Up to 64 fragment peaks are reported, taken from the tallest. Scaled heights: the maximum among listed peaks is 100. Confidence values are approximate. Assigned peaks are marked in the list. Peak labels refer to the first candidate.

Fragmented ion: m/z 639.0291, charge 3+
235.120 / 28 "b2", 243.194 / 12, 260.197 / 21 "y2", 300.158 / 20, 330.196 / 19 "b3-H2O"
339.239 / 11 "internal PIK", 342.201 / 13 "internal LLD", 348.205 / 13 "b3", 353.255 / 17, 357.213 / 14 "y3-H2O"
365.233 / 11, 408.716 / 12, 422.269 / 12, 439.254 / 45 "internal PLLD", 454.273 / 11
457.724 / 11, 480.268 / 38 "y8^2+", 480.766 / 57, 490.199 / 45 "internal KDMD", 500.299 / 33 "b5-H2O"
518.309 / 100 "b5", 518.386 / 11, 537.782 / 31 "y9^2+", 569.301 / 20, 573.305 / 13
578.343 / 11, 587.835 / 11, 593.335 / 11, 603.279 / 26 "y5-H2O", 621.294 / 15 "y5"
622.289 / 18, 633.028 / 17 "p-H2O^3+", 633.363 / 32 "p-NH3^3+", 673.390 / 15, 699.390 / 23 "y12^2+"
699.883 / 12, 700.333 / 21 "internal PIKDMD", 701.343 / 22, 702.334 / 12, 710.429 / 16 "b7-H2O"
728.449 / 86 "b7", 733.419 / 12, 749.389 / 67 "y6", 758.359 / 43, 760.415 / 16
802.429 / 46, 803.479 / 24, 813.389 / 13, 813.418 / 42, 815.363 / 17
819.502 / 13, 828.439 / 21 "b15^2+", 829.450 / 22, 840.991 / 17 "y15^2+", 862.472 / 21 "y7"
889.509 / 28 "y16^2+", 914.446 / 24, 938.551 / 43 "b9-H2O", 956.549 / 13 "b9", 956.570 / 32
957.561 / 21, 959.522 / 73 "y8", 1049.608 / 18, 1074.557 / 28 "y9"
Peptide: HPLGLPLLDPIKDMDIK (99%)
Modified residues: none
Calculated mass: 1914.0649 Da
Error: +0.3 ppm
Share of listed intensity explained: 59%
Cleavages seen: 11 of 16
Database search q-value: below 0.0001
Neutral mass: 1914.065 Da
Stretches of unproven order: G4-L5, P6-L7, D13-D15, I16-K17

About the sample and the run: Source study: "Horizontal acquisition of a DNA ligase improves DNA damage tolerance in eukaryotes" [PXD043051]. The origin of the sample is Adineta vaga. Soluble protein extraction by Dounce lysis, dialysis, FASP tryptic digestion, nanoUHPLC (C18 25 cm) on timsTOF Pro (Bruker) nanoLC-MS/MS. Recorded for this sample: material: whole animal soluble protein extract. Proteins were digested with trypsin. MS used: timsTOF Pro.